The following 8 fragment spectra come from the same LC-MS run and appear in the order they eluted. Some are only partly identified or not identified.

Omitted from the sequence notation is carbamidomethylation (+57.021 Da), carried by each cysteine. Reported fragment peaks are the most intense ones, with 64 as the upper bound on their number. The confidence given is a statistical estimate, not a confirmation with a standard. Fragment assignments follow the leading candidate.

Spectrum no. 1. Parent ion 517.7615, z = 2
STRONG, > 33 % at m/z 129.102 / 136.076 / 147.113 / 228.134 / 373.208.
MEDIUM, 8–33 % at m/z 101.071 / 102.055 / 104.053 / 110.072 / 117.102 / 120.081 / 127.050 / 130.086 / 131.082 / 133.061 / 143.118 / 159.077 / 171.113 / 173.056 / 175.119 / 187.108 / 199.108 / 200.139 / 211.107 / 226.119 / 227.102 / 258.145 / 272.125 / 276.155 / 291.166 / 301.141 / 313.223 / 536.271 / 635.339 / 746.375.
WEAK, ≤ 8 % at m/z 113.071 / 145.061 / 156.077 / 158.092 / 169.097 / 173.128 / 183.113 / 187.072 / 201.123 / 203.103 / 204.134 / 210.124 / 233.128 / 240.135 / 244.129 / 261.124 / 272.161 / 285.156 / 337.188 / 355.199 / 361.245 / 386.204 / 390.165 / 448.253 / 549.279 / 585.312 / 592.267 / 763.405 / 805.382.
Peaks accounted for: y1 +K 147.113; y2 +E 276.155; y3 +P 373.208; y4 +Y 536.271; y5 +V 635.339; y6 +Q 763.405; b2 +GD 173.056; b3 +V 272.125; y1-H2O 129.102; y1-NH3 130.086; y2-H2O 258.145; y3-H2O 355.199; y6-NH3 746.375; a2 145.061; a3 244.129; internal YPE 390.165; imm Q 101.071; imm E 102.055; imm Y 136.076
Leading candidate: GDVQVYPEK
Confidence: 0.99
Mods: none
Formula: C46H71N11O16
Backbone bonds with an ion: 7 of 8

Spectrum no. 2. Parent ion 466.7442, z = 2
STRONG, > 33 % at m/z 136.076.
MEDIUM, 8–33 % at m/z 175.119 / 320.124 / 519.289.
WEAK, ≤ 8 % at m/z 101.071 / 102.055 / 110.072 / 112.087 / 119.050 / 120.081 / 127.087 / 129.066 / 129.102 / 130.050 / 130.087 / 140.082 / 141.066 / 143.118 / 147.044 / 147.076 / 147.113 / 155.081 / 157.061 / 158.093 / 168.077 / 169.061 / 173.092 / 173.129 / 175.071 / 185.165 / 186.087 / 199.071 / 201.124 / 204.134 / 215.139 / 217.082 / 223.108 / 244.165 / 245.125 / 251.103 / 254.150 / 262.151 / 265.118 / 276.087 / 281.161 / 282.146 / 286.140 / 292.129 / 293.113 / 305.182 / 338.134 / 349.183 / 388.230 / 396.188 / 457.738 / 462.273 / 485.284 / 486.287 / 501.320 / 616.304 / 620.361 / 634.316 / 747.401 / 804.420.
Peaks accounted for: y1 +R 175.119; y2 +S 262.151; y3 +S 349.183; y4 +L 462.273; y5 +G 519.289; y6 +D 634.316; y7 +L 747.401; y8 +G 804.420; b2 +QG 186.087; y2-NH3 245.125; y6-H2O 616.304; b2-H2O 168.077; b2-NH3 169.061; b3-H2O 281.161; b3-NH3 282.146; b4-H2O 396.188; a1 101.071; a2 158.093; parent-H2O^2 457.738; internal GLD 286.140; imm R-NH3 112.087
Leading candidate: QGLDGLSSR
Confidence: 0.99
Mods: none
Formula: C37H65N13O15
Backbone bonds with an ion: 8 of 8

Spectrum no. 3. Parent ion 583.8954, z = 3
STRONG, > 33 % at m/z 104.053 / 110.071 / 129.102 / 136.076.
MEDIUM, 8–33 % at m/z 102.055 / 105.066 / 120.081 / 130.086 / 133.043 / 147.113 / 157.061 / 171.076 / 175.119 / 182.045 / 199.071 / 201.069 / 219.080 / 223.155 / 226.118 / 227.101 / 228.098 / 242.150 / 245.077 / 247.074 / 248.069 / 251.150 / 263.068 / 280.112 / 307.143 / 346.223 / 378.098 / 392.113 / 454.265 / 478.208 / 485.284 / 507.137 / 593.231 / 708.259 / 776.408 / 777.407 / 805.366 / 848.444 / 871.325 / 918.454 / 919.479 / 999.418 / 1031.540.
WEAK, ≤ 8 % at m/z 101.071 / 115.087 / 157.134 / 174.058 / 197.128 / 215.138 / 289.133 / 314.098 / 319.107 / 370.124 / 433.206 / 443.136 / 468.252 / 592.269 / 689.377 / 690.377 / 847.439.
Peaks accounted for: y1 +K 147.113; y2 +C 307.143; y4 +GN 478.208; y5 +D 593.231; y6 +D 708.259; y7 +Y 871.325; y8 +K 999.418; b2 +M(+15.99)D 263.068; y1-H2O 129.102; y1-NH3 130.086; y2-H2O 289.133; b2-CH4SO 199.071; imm E 102.055; imm M 104.053; imm C(cam) 133.043; imm Y 136.076
Leading candidate: M(+15.99)DMDEIKYDDGNCK
Confidence: 0.60
Could also be: MDM(+15.99)DEIKYDDGNCK [0.35]
The fragments leave the site open.

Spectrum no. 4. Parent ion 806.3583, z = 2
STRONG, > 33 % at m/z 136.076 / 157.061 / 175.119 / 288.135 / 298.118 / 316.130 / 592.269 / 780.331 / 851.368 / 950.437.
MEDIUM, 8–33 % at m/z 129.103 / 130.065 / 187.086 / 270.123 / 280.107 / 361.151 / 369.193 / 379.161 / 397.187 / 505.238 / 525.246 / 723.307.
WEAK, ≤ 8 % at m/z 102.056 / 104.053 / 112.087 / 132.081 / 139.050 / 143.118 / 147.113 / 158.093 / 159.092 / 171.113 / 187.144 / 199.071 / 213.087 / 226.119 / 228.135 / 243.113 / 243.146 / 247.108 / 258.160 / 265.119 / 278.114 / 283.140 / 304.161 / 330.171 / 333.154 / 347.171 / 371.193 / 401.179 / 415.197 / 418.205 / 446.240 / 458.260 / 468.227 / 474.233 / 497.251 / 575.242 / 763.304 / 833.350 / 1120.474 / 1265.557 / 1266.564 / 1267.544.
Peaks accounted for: y3 +PDV 330.171; y4 +K 458.260; y11 1120.474; b3 +GGY 278.114; b4 +T 379.161; b4-H2O 361.151; b5-H2O 474.233; imm Y 136.076
Leading candidate: GGYTISDDSSGNKPDV
Confidence: 0.75

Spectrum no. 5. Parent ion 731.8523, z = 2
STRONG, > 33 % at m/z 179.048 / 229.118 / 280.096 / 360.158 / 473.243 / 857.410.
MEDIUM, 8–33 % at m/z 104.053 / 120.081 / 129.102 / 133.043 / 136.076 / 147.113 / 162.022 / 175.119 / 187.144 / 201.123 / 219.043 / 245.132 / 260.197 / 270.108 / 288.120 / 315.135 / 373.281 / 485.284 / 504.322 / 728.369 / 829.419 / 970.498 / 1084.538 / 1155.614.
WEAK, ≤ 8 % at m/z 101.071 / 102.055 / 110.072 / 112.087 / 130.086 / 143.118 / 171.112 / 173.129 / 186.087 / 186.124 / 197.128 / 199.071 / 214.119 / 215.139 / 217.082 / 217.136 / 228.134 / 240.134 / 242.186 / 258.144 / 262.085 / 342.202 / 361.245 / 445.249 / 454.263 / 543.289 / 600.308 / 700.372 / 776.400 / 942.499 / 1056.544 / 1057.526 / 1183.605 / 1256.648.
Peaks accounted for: y1 +C 179.048; y2 +T 280.096; b5 543.289; b6 +G 600.308; b7 +Q 728.369; b8 +E 857.410; b9 +I 970.498; b10 +N 1084.538; b11 +V 1183.605; y2-H2O 262.085; a7 700.372; a8 829.419; a9 942.499; a10 1056.544; a11 1155.614; imm Q 101.071; imm E 102.055; imm R-NH3 112.087; imm C(cam) 133.043
Leading candidate: GRDTLGQEINVTC
Confidence: 0.99
Mods: only the fixed ones
Formula: C58H99N19O23S
Backbone bonds with an ion: 8 of 12
Source protein: ATP synthase subunit beta, chloroplastic (atpB, P19366)
Organism: Arabidopsis thaliana

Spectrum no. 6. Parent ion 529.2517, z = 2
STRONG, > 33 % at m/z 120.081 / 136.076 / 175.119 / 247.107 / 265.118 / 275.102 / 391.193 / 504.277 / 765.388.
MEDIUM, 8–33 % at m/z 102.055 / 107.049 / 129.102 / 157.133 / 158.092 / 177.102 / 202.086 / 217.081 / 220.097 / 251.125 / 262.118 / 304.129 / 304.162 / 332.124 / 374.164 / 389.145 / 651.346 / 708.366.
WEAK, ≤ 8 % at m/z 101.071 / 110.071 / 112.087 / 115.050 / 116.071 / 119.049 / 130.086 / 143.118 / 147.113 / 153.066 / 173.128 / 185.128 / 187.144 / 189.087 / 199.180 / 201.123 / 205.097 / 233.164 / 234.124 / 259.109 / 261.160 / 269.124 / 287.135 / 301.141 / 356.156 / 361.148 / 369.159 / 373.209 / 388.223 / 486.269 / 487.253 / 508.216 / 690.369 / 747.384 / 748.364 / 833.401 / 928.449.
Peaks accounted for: y1 +R 175.119; y2 +E 304.162; y3 +S 391.193; y4 +L 504.277; y5 +F 651.346; y6 +G 708.366; y7 +G 765.388; y8 +Y 928.449; y1-NH3 158.092; y2-NH3 287.135; y3-NH3 374.164; y4-H2O 486.269; y4-NH3 487.253; y7-H2O 747.384; y7-NH3 748.364; b2-H2O 275.102; b3-H2O 332.124; b4-H2O 389.145; a1 102.055; a2 265.118; internal GG 115.050; internal LS-CO 173.128; internal GF-CO 177.102; internal SE-CO 189.087; internal LS 201.123; internal GF 205.097; internal SE 217.081; internal FL-CO 233.164; internal FL 261.160; internal GGF 262.118; imm R-NH3 112.087; imm F 120.081; imm Y 136.076
Leading candidate: EYGGFLSER
Confidence: 0.99
Mods: none
Formula: C47H68N12O16
Backbone bonds with an ion: 8 of 8

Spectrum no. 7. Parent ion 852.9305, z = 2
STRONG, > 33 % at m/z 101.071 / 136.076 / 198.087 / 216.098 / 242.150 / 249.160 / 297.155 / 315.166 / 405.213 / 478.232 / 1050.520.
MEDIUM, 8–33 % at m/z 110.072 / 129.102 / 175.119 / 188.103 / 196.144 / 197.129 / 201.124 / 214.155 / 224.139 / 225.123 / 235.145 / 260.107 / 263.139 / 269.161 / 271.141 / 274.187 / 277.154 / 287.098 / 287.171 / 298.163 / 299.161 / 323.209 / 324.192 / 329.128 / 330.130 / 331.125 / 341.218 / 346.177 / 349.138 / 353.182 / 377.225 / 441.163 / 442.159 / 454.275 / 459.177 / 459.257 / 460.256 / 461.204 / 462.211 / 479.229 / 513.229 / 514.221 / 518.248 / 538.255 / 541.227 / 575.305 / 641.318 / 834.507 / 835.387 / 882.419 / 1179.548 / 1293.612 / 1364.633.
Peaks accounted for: y1 +R 175.119; y2 +V 274.187; y8 882.419; y10 +PA 1050.520; y11 +E 1179.548; y12 +N 1293.612; y13 +A 1364.633; b2 +QL 242.150; b3 +V 341.218; b2-H2O 224.139; b2-NH3 225.123; b3-H2O 323.209; b3-NH3 324.192; a1 101.071; a2 214.155
Leading candidate: QLVANEPASFTGSEVR
Confidence: 0.99
Mods: none
Formula: C73H117N21O26
Backbone bonds with an ion: 8 of 15

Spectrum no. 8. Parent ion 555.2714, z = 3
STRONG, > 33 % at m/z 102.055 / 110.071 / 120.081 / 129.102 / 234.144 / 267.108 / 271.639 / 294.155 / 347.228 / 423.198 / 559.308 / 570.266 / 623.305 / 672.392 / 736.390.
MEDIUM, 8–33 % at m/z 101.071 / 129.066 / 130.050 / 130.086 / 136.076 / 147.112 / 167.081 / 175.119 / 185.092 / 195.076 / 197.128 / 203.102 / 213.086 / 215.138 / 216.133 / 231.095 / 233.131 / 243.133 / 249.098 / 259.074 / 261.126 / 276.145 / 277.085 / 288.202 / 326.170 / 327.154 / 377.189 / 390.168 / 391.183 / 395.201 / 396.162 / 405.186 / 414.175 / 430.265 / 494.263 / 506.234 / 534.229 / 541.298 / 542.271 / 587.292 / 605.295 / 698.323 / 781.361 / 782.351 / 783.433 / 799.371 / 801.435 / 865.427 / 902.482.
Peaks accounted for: y1 +K 147.112; y2 +S 234.144; y3 +L 347.228; y4 +M(+15.99) 494.263; y5 +E 623.305; y6 +I 736.390; y7 +E 865.427; b3 +GVH 294.155; b4 +E 423.198; b5 +F 570.266; b6 +Q 698.323; b7 +T 799.371; y1-NH3 130.086; y2-H2O 216.133; y4-CH4SO 430.265; y5-CH4SO 559.308; y5-H2O 605.295; y6-CH4SO 672.392; y7-CH4SO 801.435; y8-CH4SO 902.482; b3-H2O 276.145; b4-H2O 405.186; b7-H2O 781.361; b7-NH3 782.351; b7-H2O^2 391.183; a2 129.102; a4 395.201; a5 542.271; internal TE-CO 203.102; internal TE-H2O 213.086; internal EI-CO 215.138; internal TE 231.095; internal M(+15.99)L-CO 233.131; internal EI 243.133; internal HE-H2O 249.098; internal EM(+15.99)-H2O 259.074; internal M(+15.99)L 261.126; internal HE 267.108; internal EM(+15.99) 277.085; internal IEM(+15.99) 390.168; internal HEF 414.175; imm Q 101.071; imm E 102.055; imm H 110.071; imm F 120.081
Leading candidate: GVHEFQTEIEM(+15.99)LSK
Confidence: 0.99
Mods: oxidation on M11
Formula: C72H114N18O25S
Backbone bonds with an ion: 11 of 13

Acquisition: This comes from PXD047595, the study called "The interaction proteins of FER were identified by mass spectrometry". Taxon: Arabidopsis thaliana. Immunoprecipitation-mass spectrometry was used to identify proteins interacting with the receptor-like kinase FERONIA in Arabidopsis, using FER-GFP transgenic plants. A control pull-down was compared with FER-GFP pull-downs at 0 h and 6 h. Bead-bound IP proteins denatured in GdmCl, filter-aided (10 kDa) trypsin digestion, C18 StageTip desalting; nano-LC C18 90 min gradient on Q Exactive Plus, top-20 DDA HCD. Sample conditions: genotype: FER-GFP transgenic; treatment: FER-GFP pull-down. Enzymatic digestion was performed using trypsin. The instrument in this experiment was Q Exactive Plus; ions were fragmented by HCD.